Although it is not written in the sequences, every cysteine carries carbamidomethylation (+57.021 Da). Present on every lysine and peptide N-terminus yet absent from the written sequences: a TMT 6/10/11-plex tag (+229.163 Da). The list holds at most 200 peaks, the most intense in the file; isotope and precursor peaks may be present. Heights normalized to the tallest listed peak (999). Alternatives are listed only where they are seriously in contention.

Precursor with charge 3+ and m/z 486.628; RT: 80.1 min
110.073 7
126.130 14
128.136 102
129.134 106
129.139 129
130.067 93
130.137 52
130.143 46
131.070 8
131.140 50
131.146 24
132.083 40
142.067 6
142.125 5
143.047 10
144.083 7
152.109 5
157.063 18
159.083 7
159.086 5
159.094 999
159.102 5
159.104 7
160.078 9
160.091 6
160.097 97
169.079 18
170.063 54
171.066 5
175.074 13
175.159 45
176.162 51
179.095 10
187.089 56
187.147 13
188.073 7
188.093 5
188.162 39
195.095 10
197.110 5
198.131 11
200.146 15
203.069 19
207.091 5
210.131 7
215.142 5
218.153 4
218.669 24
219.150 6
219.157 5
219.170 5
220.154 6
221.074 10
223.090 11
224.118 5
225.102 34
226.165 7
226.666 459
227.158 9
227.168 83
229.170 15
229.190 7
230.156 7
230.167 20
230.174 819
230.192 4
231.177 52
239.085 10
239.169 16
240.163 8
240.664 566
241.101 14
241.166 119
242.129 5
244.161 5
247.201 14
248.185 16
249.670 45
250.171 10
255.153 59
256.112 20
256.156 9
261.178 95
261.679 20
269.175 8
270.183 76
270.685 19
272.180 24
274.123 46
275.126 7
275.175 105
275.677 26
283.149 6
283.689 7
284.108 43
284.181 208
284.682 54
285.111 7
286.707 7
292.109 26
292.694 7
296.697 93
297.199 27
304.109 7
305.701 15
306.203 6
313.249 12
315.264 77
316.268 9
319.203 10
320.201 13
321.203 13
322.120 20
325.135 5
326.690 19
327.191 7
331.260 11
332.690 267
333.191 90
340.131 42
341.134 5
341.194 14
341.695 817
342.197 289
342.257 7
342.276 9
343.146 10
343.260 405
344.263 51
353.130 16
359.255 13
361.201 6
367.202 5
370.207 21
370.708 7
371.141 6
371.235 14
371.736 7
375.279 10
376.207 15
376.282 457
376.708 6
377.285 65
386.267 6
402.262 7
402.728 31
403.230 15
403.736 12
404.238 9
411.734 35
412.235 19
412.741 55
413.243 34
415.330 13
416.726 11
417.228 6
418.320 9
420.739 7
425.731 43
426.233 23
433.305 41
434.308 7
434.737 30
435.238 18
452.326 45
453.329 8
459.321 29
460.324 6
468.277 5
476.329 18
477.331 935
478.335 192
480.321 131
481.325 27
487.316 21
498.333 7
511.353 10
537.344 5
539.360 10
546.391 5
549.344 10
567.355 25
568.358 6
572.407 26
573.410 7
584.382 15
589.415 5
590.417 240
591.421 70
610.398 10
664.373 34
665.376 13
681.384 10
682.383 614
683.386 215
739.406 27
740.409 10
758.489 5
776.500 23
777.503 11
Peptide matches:
1. IHSDWLTK - 0.99
Formula: C62[13C]8H110N14[15N]2O17; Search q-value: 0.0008; Neutral mass: 1456.862 Da; Residues whose order the peaks leave open: none
Peak assignments: {"376.282": "y1", "477.331": "y2", "239.169": "y2^2", "590.417": "y3", "776.500": "y4", "343.260": "b1", "480.321": "b2", "240.664": "b2^2", "567.355": "b3", "284.181": "b3^2", "682.383": "b4", "341.695": "b4^2", "434.737": "b5^2", "359.255": "y1-NH3", "459.321": "y2-H2O", "230.167": "y2-H2O^2", "572.407": "y3-H2O", "286.707": "y3-H2O^2", "758.489": "y4-H2O", "549.344": "b3-H2O", "275.175": "b3-H2O^2", "664.373": "b4-H2O", "332.690": "b4-H2O^2", "425.731": "b5-H2O^2", "315.264": "a1", "452.326": "a2", "539.360": "a3", "175.074": "int SD-CO", "187.147": "int LT-CO", "203.069": "int SD", "207.091": "int HS-H2O", "215.142": "int LT", "225.102": "int HS", "322.120": "int HSD-H2O", "340.131": "int HSD", "110.073": "immonium H", "159.094": "immonium W", "230.174": "whole tag", "126.130": "tag reporter", "128.136": "tag reporter", "129.134": "tag reporter", "129.139": "tag reporter", "130.137": "tag reporter", "130.143": "tag reporter", "131.140": "tag reporter", "131.146": "tag reporter", "231.177": "whole tag+i", "241.166": "b2^2+i", "275.677": "b3-H2O^2+i", "284.682": "b3^2+i", "316.268": "a1+i", "333.191": "b4-H2O^2+i", "341.134": "int HSD+i", "342.197": "b4^2+i", "344.263": "b1+i", "377.285": "y1+i", "426.233": "b5-H2O^2+i", "435.238": "b5^2+i", "453.329": "a2+i", "460.324": "y2-H2O+i", "478.335": "y2+i", "481.325": "b2+i", "568.358": "b3+i", "573.410": "y3-H2O+i", "591.421": "y3+i", "665.376": "b4-H2O+i", "683.386": "b4+i", "777.503": "y4+i"}

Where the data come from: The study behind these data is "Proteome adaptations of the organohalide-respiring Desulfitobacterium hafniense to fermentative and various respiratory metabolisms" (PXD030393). The biological source of the sample is Desulfitobacterium hafniense DCB-2. Sample conditions: strain: DCB-2; material: cells; extract: OFF-Gel peptide fraction; fraction: 09. The digesting enzyme was trypsin. The peptide ions were fragmented by HCD; the mass spectrometer was Orbitrap Fusion Lumos.